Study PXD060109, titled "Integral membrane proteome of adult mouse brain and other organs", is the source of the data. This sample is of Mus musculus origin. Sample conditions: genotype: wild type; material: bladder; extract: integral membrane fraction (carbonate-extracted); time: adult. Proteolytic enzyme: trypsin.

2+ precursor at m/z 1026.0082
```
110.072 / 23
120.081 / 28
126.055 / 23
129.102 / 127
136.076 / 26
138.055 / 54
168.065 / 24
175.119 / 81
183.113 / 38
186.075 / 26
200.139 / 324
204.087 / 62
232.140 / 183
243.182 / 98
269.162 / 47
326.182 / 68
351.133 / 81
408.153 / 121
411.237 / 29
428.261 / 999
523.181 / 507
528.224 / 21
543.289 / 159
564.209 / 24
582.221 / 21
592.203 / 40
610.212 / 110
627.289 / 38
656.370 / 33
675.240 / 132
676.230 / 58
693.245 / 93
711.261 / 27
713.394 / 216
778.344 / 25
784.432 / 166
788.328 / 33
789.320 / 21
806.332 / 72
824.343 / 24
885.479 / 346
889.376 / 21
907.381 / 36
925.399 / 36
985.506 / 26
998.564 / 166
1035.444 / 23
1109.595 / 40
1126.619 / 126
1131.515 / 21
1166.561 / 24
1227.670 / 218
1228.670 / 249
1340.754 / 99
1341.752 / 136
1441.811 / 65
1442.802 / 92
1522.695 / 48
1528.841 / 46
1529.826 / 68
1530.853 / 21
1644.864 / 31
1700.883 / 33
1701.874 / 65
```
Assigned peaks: 175.12 = y1; 232.14 = y2; 428.26 = y4; 543.29 = y5; 656.37 = y6; 713.39 = y7; 784.43 = y8; 885.48 = y9; 998.56 = y10; 1126.62 = y11; 1227.67 = y12; 1340.75 = y13; 1441.81 = y14; 1528.84 = y15; 1700.88 = y17; 200.14 = b2; 351.13 = b3; 408.15 = b4; 523.18 = b5; 610.21 = b6; 711.26 = b7; 824.34 = b8; 925.40 = b9; 411.24 = y4-NH3; 1109.60 = y11-NH3; 183.11 = b2-NH3; 592.20 = b6-H2O; 693.25 = b7-H2O; 806.33 = b8-H2O; 907.38 = b9-H2O; 1035.44 = b10-H2O; 582.22 = a6; 1228.67 = y12 isotope; 1341.75 = y13 isotope; 1442.80 = y14 isotope; 1701.87 = y17 isotope
Candidate sequences:
1. KAC[Trioxidation]GDSTLTQITAGLDPVGR, 0.90
Theoretical neutral mass: 2050.0001 Da | Share of listed intensity explained: 81% | Backbone bonds with an ion: 17 of 19 | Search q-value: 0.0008 | Order not shown by the fragments: K1-A2, P17-V18